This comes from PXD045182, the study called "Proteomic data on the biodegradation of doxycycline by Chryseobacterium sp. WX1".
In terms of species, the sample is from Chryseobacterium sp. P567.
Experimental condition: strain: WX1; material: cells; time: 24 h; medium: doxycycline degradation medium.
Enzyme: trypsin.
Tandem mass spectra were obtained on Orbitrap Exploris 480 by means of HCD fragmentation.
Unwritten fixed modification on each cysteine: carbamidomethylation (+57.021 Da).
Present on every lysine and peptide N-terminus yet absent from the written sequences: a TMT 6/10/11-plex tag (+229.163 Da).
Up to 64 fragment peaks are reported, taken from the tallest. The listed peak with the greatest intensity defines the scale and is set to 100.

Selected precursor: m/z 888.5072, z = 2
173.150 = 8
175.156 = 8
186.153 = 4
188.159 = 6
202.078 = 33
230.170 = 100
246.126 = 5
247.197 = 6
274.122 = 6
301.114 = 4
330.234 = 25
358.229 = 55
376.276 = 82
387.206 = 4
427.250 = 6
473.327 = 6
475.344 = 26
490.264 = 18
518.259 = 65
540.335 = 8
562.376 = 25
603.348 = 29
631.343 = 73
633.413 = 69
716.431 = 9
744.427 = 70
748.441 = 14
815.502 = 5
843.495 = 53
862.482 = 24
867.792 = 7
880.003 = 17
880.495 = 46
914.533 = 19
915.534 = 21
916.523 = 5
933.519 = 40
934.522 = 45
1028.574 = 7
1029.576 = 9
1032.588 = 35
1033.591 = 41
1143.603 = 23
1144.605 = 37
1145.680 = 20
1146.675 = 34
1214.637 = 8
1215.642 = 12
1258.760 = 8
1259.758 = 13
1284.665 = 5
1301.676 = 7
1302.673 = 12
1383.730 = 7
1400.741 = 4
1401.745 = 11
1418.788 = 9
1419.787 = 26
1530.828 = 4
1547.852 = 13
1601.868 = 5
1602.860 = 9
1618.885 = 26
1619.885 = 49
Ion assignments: 376.276 is y1 +K, 475.344 is y2 +V, 562.376 is y3 +S, 633.413 is y4 +A, 748.441 is y5 +D, 862.482 is y6 +N, 933.519 is y7 +A, 1032.588 is y8 +V, 1145.680 is y9 +I, 1258.760 is y10 +I, 1418.788 is y11 +C, 358.229 is b1 +Q, 518.259 is b2 +C, 631.343 is b3 +I, 744.427 is b4 +I, 843.495 is b5 +V, 914.533 is b6 +A, 1028.574 is b7 +N, 1143.603 is b8 +D, 1214.637 is b9 +A, 1301.676 is b10 +S, 1400.741 is b11 +V, 330.234 is a1, 490.264 is a2, 603.348 is a3, 716.431 is a4, 815.502 is a5, 880.003 is prec-NH3++, 246.126 is int. CI-CO, 274.122 is int. CI, 301.114 is int. AND, 387.206 is int. CII, 230.170 is tag ion, 915.534 is b6 M+1, 934.522 is y7 M+1, 1033.591 is y8 M+1, 1215.642 is b9 M+1
ID: QCIIVANDASVK
Match probability: 99%
PTMs: only the fixed ones | Molecular formula: C71[13C]8H136N18[15N]2O23S | Calculated monoisotopic mass: 1775.0017 Da | Error: -1.0 ppm | Matched intensity: 73% | Observed mass: 1775.000 Da